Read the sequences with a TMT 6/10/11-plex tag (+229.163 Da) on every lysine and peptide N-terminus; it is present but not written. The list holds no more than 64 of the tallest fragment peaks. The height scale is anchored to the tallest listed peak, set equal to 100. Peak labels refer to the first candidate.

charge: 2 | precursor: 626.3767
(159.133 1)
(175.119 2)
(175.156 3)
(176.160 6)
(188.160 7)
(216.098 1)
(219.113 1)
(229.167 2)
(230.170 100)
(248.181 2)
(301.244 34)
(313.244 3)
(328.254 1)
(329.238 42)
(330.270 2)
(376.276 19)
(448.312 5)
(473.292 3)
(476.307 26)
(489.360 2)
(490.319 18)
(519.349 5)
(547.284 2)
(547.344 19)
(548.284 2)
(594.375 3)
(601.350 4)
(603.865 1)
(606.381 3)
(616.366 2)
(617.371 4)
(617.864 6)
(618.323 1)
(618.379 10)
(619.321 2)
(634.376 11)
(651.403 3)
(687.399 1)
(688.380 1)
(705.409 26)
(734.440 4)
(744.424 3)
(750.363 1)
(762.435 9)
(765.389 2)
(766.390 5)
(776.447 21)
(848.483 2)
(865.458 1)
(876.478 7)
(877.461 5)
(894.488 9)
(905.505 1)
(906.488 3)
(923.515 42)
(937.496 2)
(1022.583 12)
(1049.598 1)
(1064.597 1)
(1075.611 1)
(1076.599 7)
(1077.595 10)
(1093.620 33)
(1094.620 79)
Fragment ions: 376.276 (y1), 490.319 (y2), 618.379 (y3), 705.409 (y4), 776.447 (y5), 923.515 (y6), 329.238 (b1), 476.307 (b2), 547.344 (b3), 634.376 (b4), 762.435 (b5), 876.478 (b6), 473.292 (y2-NH3), 601.350 (y3-NH3), 687.399 (y4-H2O), 688.380 (y4-NH3), 905.505 (y6-H2O), 906.488 (y6-NH3), 616.366 (b4-H2O), 744.424 (b5-H2O), 301.244 (a1), 448.312 (a2), 519.349 (a3), 606.381 (a4), 734.440 (a5), 848.483 (a6), 617.371 (precursor-H2O++), 617.864 (precursor-NH3++), 216.098 (SQ internal), 219.113 (FA internal), 230.170 (tag ion)
Leading candidate: VFASQNK
Reliability: 99%
PTMs: only the fixed ones | Monoisotopic mass: 1250.7389 Da | Error: -0.0 ppm | Cleavages seen: 6 of 6 | Residues whose order the peaks leave open: none

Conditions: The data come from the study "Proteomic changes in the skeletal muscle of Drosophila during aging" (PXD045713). Organism: Drosophila melanogaster. Conditions of this sample: run type: fraction series; strain: w1118; material: thorax (skeletal muscle), male; mixed conditions: age 1 week and 8 weeks; fraction: 7. The protein sample was treated with trypsin for digestion. Fragmentation by HCD; spectra measured on Orbitrap Fusion.